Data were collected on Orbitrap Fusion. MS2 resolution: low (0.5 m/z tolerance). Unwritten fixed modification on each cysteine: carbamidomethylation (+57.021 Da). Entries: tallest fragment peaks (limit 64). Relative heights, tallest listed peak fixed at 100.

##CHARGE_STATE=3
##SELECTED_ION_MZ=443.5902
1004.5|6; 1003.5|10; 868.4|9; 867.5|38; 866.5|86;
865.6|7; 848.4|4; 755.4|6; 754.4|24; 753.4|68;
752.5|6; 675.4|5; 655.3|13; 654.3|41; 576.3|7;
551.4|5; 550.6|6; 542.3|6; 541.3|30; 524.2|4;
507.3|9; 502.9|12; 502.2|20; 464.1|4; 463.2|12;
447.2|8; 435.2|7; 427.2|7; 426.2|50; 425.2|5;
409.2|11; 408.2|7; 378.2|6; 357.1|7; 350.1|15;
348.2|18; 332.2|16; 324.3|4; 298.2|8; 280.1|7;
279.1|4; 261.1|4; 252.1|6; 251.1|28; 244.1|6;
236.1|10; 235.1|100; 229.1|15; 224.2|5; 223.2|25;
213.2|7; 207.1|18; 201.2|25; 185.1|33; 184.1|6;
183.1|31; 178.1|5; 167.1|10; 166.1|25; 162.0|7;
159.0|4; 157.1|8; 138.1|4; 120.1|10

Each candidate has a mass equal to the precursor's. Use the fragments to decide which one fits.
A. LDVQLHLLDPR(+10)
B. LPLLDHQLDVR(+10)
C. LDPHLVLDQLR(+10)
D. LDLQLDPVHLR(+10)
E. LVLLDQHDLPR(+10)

C

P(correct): 99%
Annotated peaks: 185.1 y1; 201.2 a2; 229.1 b2; 298.2 y2; 408.2 y3-H2O; 409.2 y3-NH3; 426.2 y3; 427.2 y3 M+1; 435.2 a4; 463.2 b4; 464.1 b4 M+1; 502.2 y8^2+; 507.3 b9-H2O^2+; 524.2 y4-NH3; 541.3 y4; 542.3 y4 M+1; 576.3 b5; 654.3 y5; 655.3 y5 M+1; 675.4 b6; 753.4 y6; 754.4 y6 M+1; 866.5 y7; 867.5 y7 M+1; 1003.5 y8; 1004.5 y8 M+1